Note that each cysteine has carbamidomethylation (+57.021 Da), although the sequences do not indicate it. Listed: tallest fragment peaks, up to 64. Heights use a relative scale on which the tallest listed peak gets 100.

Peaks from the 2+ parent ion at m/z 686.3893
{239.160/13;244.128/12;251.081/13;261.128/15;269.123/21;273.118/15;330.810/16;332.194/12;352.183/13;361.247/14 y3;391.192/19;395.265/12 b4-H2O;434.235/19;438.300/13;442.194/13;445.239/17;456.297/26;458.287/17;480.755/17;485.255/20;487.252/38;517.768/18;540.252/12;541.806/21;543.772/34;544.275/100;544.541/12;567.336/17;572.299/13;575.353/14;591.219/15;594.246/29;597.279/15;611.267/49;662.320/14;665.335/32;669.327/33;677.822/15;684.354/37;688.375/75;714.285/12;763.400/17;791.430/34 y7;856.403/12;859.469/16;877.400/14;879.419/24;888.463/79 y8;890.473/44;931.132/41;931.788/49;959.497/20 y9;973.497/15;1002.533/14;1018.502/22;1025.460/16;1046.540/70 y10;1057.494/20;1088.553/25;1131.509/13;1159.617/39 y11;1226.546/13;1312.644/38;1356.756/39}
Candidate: VILSAPSEVDTIK - 99%
Mods: none
Elemental formula: C61H106N14O21
Mass error: -1.2 ppm
Share of listed intensity explained: 17%
Cleavages seen: 6 of 12
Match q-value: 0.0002
Protein: Glyceraldehyde 3-phosphate dehydrogenase (SAMN05444388_103213, A0A1M5KU26)
Protein positions: 117-129
Species: Flavobacterium johnsoniae
Observed mass: 1370.764 Da

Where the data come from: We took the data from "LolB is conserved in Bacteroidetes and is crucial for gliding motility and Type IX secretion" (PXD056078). The analysed material came from Flavobacterium johnsoniae. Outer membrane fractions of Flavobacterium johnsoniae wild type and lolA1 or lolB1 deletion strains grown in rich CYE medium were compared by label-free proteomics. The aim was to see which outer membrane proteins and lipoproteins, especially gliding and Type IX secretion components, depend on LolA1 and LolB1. Peptides were produced with trypsin as the protease. Run on timsTOF Pro.